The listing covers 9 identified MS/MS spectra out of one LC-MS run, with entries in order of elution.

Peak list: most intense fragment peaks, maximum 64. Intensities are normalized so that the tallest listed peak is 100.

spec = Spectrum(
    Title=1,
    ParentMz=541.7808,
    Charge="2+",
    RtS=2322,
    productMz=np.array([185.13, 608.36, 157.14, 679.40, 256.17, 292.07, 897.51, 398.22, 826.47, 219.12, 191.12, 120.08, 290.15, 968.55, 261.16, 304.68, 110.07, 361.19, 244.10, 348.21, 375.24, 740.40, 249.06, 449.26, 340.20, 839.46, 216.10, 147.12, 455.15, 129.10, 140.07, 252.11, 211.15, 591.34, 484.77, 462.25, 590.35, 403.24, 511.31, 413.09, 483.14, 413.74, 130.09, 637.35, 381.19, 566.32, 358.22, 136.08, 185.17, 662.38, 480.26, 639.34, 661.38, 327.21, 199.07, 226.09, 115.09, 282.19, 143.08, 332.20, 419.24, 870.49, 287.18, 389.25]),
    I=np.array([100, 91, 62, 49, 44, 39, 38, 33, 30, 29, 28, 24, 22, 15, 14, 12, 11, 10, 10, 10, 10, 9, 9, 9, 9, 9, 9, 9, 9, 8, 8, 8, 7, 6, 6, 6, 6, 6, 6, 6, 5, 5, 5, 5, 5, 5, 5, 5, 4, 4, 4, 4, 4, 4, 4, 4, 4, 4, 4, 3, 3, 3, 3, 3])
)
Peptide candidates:
- NEVTSYIEK	highly likely
Formula: C47H75N11O18; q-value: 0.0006; Residues the ladder does not order: N1-E2, S5-Y6, I7-E8
Assigned peaks:
y1 +K	147.12
y3 +IE	389.25
y5 +SY	639.34
y6 +T	740.40
y7 +V	839.46
b2 +NE	244.10
y1-H2O	129.10
y1-NH3	130.09
b2-H2O	226.09
a2	216.10
imm Y	136.08
Likely interfering peptide: LAAFAPLHNK, 2+, precursor 541.32. Ions: b2 185.13, b3 256.17, y2 261.16, y3 398.22, b4 403.24, y4 511.31, y5 608.36, y6 679.40, y7 826.47, y8 897.51, y9 968.55

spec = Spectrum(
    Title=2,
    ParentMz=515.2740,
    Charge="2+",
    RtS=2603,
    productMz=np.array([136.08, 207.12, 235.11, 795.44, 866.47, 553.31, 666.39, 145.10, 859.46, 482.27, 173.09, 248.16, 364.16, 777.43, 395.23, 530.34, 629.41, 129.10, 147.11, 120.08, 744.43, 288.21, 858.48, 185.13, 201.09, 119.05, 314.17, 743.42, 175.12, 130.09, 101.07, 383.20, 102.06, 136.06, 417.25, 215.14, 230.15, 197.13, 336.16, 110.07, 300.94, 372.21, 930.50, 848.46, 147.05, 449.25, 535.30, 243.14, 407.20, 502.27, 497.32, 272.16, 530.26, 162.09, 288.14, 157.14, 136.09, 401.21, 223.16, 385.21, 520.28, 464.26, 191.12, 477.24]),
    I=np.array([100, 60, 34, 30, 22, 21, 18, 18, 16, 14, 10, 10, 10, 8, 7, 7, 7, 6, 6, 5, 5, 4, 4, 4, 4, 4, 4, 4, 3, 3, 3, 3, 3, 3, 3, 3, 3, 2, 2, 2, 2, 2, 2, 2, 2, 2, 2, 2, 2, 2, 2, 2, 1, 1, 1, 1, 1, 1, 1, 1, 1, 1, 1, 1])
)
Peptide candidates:
- YAELASFTK	almost certain
Formula: C48H72N10O15; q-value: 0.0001; Residues the ladder does not order: none
Assigned peaks:
y1 +K	147.11
y2 +T	248.16
y3 +F	395.23
y4 +S	482.27
y5 +A	553.31
y6 +L	666.39
y7 +E	795.44
y8 +A	866.47
b2 +YA	235.11
b3 +E	364.16
b4 +L	477.24
y1-H2O	129.10
y1-NH3	130.09
y2-H2O	230.15
y4-H2O	464.26
y5-H2O	535.30
y7-H2O	777.43
y8-H2O	848.46
a2	207.12
a3	336.16
LA-CO internal	157.14
LA internal	185.13
AE internal	201.09
EL-CO internal	215.14
EL internal	243.14
LAS internal	272.16
AEL internal	314.17
AELA internal	385.21
ASFT internal	407.20
imm E	102.06
imm F	120.08
imm Y	136.08
Likely interfering peptide: TANDVLEIR, 2+, precursor 515.79. Ions: b2 173.09, y1 175.12, y2 288.21, y3 417.25, y4 530.34, y5 629.41, y6 744.43, y7 858.48

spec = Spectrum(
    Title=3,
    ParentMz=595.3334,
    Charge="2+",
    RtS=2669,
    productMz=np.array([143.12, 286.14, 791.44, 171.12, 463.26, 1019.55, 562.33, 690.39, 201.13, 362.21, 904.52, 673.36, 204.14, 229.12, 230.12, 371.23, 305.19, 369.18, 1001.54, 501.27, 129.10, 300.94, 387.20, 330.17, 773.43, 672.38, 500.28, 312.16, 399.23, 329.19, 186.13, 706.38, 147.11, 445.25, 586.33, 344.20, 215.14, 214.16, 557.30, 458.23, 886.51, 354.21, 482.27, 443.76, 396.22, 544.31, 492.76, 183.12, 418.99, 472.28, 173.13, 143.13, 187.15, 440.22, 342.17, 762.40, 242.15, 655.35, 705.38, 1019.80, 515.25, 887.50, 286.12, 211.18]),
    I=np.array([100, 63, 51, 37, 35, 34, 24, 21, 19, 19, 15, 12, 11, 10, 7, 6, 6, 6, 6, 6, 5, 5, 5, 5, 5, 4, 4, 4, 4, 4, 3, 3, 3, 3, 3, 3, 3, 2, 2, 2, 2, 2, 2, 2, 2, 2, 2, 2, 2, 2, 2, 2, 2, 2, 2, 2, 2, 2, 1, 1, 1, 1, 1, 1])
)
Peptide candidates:
- GIDLTQVTGTGK	almost certain
Formula: C50H88N14O19; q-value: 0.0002; Residues the ladder does not order: G1-I2
Assigned peaks:
y1 +K	147.11
y2 +G	204.14
y3 +T	305.19
y4 +G	362.21
y5 +T	463.26
y6 +V	562.33
y7 +Q	690.39
y8 +T	791.44
y8++	396.22
y9 +L	904.52
y10 +D	1019.55
b2 +GI	171.12
b3 +D	286.14
b4 +L	399.23
b5 +T	500.28
y1-H2O	129.10
y2-H2O	186.13
y4-H2O	344.20
y5-H2O	445.25
y7-H2O	672.38
y7-NH3	673.36
y8-H2O	773.43
y9-H2O	886.51
y9-H2O++	443.76
y10-H2O	1001.54
y10-H2O++	501.27
b5-H2O	482.27
a2	143.12
a4	371.23
a5	472.28
precursor-H2O++	586.33
VT-CO internal	173.13
VT-H2O internal	183.12
LT-CO internal	187.15
VT internal	201.13
LT internal	215.14
ID internal	229.12
TQ internal	230.12
DLT-H2O internal	312.16
TQV internal	329.19
DLT internal	330.17
DLTQ internal	458.23

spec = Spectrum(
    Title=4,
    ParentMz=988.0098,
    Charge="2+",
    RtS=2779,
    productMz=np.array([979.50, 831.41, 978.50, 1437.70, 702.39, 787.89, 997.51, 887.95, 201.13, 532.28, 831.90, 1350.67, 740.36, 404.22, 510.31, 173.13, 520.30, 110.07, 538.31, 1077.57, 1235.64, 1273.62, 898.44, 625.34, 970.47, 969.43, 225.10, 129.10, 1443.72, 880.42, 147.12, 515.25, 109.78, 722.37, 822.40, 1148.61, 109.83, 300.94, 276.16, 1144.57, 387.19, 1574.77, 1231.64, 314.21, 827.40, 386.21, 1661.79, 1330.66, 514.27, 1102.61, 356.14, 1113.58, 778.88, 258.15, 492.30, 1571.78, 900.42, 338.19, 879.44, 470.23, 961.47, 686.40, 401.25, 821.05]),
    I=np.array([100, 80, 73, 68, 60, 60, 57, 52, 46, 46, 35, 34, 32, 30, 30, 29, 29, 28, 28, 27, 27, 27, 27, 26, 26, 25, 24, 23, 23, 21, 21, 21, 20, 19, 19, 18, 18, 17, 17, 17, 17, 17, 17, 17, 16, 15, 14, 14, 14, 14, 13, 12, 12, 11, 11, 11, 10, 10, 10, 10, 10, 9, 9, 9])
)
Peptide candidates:
- SILSHSDSAVFEGIQQEK	almost certain
Formula: C85H135N23O31; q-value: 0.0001; Residues the ladder does not order: S1-I2
Assigned peaks:
y1 +K	147.12
y2 +E	276.16
y3 +Q	404.22
y4 +Q	532.28
y6 +GI	702.39
y8 +FE	978.50
y9 +V	1077.57
y10 +A	1148.61
y11 +S	1235.64
y12 +D	1350.67
y13 +S	1437.70
y14 +H	1574.77
y14++	787.89
y15 +S	1661.79
y16++ +L	887.95
b2 +SI	201.13
b3 +L	314.21
b4 +S	401.25
b5 +H	538.31
b6 +S	625.34
b7 +D	740.36
b8 +S	827.40
b9 +A	898.44
b10 +V	997.51
b11 +F	1144.57
b12 +E	1273.62
b13 +G	1330.66
b14 +I	1443.72
b14++	722.37
b15 +Q	1571.78
y1-H2O	129.10
y2-H2O	258.15
y3-H2O	386.21
y3-NH3	387.19
y4-H2O	514.27
y4-NH3	515.25
y8-NH3	961.47
y14-H2O++	778.88
y15-H2O++	822.40
y16-NH3++	879.44
b5-H2O	520.30
b9-H2O	880.42
b10-H2O	979.50
a2	173.13
a5	510.31
SH internal	225.10
LSH internal	338.19
imm H	110.07

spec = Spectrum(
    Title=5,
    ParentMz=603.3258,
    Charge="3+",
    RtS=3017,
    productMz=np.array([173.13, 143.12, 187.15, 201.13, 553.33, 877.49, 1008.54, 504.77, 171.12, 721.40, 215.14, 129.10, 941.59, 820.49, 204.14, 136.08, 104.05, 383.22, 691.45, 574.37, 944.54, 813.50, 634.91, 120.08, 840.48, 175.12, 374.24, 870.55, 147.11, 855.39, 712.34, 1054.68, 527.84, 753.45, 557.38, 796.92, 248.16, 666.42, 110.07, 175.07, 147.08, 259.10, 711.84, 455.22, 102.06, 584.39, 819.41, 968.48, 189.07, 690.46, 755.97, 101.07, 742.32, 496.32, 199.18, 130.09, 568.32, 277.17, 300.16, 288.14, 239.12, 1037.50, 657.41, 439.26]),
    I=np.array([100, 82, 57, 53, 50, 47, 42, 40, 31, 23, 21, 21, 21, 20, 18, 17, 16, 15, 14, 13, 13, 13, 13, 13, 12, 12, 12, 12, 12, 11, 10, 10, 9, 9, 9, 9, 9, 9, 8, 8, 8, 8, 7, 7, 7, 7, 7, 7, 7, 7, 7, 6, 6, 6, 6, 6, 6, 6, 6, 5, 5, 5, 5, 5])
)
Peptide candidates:
- SSVDSHELLSSLGLAHR	highly likely
Formula: C76H126N24O27; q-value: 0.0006; Residues the ladder does not order: V3-E7, G13-L14, A15-H16
Assigned peaks:
y1 +R	175.12
y3 +AH	383.22
y5 +GL	553.33
y5++	277.17
y6 +L	666.42
y7 +S	753.45
y8 +S	840.48
b2 +SS	175.07
b7	742.32
b8 +L	855.39
b9 +L	968.48
b10-H2O	1037.50
a2	147.08
imm E	102.06
imm H	110.07
Likely interfering peptide: AVEELTLIAGQKPVITK, 3+, precursor 604.04. Ions: y1 147.11, b2 171.12, y2 248.16, b3 300.16, y5 557.38, y8 870.55, y9 941.59, y10 1054.68

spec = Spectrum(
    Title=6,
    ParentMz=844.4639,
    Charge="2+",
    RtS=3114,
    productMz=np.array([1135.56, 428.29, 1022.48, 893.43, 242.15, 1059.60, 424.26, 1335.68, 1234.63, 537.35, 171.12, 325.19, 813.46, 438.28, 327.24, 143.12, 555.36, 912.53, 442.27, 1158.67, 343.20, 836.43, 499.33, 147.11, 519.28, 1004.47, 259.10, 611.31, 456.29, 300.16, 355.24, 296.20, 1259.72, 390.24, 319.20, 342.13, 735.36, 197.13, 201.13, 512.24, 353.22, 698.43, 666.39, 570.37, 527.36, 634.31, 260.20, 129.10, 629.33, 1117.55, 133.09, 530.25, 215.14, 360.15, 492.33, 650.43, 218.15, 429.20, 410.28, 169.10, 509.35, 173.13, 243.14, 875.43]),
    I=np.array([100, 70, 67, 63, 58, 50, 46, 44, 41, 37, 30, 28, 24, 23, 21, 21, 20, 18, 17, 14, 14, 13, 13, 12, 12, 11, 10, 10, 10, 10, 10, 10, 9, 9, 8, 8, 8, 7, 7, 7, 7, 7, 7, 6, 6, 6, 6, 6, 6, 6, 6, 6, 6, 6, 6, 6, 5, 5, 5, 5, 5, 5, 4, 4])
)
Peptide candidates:
- GIEETVFVDQAAPAIK	almost certain
Formula: C76H122N18O25; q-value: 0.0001; Residues the ladder does not order: G1-I2, P13-A14
Assigned peaks:
y1 +K	147.11
y2 +I	260.20
y4 +PA	428.29
y5 +A	499.33
y6 +A	570.37
y7 +Q	698.43
y8 +D	813.46
y9 +V	912.53
y10 +F	1059.60
y11 +V	1158.67
y12 +T	1259.72
b2 +GI	171.12
b3 +E	300.16
b4 +E	429.20
b5 +T	530.25
b6 +V	629.33
y1-H2O	129.10
y4-H2O	410.28
b5-H2O	512.24
b6-H2O	611.31
a2	143.12
EET-H2O internal	342.13
APAI internal	353.22
EET internal	360.15

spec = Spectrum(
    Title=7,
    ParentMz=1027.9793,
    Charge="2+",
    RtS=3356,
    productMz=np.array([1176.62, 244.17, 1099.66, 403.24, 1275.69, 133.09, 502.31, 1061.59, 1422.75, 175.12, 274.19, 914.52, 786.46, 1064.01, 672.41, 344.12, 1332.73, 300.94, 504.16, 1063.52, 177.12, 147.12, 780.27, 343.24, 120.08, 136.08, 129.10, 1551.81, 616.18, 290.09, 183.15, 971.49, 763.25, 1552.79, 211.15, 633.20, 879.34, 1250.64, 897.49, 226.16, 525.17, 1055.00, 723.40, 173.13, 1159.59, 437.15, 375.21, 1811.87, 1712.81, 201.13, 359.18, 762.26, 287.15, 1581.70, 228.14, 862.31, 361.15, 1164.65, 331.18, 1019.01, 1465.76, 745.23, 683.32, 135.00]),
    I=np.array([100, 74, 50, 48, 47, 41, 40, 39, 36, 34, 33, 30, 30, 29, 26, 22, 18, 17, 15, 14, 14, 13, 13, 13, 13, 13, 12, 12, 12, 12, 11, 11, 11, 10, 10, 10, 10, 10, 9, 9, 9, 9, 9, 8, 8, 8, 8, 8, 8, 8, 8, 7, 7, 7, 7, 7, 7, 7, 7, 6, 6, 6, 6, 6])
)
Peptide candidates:
- DGGNC[+57.0215]EFVDFQNGIVEVR	almost certain
Formula: C87H131N25O31S; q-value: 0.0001; Residues the ladder does not order: D1-N4, G13-I14
Assigned peaks:
y1 +R	175.12
y2 +V	274.19
y3 +E	403.24
y4 +V	502.31
y6 +GI	672.41
y7 +N	786.46
y8 +Q	914.52
y9 +F	1061.59
y10 +D	1176.62
y11 +V	1275.69
y12 +F	1422.75
y13 +E	1551.81
b4	344.12
b5 +C[+57.0215]	504.16
b6 +E	633.20
b7 +F	780.27
b8 +V	879.34
y8-NH3	897.49
y10-NH3	1159.59
b6-NH3	616.18
b7-H2O	762.26
b7-NH3	763.25
b8-NH3	862.31
C[+57.0215]E internal	290.09
C[+57.0215]EF internal	437.15
imm F	120.08

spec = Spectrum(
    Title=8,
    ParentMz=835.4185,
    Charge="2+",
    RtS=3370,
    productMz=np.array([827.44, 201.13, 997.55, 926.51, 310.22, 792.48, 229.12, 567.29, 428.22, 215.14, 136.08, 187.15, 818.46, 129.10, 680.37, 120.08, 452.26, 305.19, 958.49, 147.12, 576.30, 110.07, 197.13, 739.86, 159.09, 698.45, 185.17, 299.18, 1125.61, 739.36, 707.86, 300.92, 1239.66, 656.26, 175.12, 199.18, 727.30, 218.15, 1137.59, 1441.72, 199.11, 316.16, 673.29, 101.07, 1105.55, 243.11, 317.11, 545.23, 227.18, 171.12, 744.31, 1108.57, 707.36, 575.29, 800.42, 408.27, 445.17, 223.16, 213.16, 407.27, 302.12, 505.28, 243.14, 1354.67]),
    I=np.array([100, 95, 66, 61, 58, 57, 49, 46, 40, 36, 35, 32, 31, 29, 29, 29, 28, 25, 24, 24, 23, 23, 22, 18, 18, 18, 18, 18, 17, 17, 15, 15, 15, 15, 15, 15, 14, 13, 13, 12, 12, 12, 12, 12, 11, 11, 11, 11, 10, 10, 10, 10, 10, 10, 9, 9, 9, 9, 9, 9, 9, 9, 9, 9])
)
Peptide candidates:
- DLSDNQAVFIDFSAK	almost certain
Formula: C74H112N18O26; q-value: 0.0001; Residues the ladder does not order: D1-L2
Assigned peaks:
y1 +K	147.12
y2 +A	218.15
y3 +S	305.19
y4 +F	452.26
y5 +D	567.29
y6 +I	680.37
y7 +F	827.44
y8 +V	926.51
y9 +A	997.55
y10 +Q	1125.61
y11 +N	1239.66
y12 +D	1354.67
y13 +S	1441.72
b2 +DL	229.12
b3 +S	316.16
b5 +DN	545.23
b6 +Q	673.29
y1-H2O	129.10
b6-NH3	656.26
b7-NH3	727.30
a2	201.13
AV internal	171.12
NQ internal	243.11
QAV internal	299.18
SDN internal	317.11
SDNQ internal	445.17
imm Q	101.07
imm F	120.08

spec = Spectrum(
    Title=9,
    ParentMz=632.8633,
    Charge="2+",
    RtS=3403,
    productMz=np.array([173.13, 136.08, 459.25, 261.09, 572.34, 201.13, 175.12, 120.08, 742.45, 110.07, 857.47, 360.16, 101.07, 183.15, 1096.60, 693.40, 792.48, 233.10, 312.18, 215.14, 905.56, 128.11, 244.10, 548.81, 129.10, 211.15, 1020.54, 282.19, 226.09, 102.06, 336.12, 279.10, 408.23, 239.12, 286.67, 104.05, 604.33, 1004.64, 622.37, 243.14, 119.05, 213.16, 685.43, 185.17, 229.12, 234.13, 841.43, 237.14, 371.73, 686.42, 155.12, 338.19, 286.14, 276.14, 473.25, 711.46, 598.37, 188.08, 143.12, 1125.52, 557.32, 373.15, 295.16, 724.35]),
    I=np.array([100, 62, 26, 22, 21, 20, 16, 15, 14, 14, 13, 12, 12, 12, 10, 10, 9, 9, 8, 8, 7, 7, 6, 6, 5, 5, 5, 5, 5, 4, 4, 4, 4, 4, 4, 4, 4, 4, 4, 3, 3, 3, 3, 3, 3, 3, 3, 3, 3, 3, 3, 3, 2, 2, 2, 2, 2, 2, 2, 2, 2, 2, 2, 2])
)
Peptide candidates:
- MEVLVATINFK	almost certain
Formula: C58H97N13O16S; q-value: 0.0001; Residues the ladder does not order: M1-E2, T7-I8, N9-K11
Assigned peaks:
y3 +NFK	408.23
y5 +TI	622.37
y6 +A	693.40
y7 +V	792.48
y8 +L	905.56
y9 +V	1004.64
b2 +ME	261.09
b3 +V	360.16
b4 +L	473.25
y1-H2O	129.10
a2	233.10
imm E	102.06
imm M	104.05
imm F	120.08

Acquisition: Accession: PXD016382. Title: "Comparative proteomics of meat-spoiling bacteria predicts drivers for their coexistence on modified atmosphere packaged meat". Sample details: material: bacterial cells; medium: meat simulation medium; time: exponential growth phase. Cleavage enzyme: trypsin. Instrument = Q Exactive HF-X; fragmentation = HCD.